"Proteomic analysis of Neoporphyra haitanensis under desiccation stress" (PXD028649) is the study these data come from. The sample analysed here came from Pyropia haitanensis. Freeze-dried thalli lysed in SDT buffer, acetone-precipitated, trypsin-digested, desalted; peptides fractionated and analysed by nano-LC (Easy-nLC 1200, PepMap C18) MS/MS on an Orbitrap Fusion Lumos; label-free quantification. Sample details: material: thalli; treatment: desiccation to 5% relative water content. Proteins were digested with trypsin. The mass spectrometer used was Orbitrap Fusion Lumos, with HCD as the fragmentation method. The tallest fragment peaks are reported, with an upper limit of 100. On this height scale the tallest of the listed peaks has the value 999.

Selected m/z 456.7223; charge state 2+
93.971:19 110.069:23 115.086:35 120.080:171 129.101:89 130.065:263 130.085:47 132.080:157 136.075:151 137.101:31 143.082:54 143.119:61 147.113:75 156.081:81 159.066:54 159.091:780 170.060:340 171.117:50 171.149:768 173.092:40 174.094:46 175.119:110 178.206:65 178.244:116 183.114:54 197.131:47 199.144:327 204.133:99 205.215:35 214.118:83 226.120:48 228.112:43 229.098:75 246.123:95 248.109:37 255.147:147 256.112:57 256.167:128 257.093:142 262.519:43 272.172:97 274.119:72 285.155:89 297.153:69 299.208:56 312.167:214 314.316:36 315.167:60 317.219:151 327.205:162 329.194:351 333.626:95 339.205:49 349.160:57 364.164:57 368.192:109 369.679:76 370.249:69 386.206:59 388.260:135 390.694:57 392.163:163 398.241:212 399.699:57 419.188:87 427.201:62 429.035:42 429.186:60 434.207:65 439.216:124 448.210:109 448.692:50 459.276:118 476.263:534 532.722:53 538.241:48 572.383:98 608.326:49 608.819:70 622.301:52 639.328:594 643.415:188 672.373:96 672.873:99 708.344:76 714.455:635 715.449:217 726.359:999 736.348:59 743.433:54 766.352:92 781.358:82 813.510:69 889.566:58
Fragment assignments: 175.119 y1 | 272.172 y2 | 329.194 y3 | 476.263 y4 | 639.328 y5 | 726.359 y6 | 274.119 b2 | 255.147 y2-NH3 | 312.167 y3-NH3 | 622.301 y5-NH3 | 708.344 y6-H2O | 246.123 a2 | 448.210 precursor-NH3^2 | 120.080 Imm-F | 136.075 Imm-Y | 159.091 Imm-W
Proposed sequence: WSYFGPR
Confidence: near certain, 99%
Mods: none | Calculated mass: 911.4290 Da | Explained intensity: 36% | Cleavages seen: 6 of 6 | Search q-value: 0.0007 | Protein match: Carbonic anhydrase (A0A075WUA8) | Measured neutral mass: 911.430 Da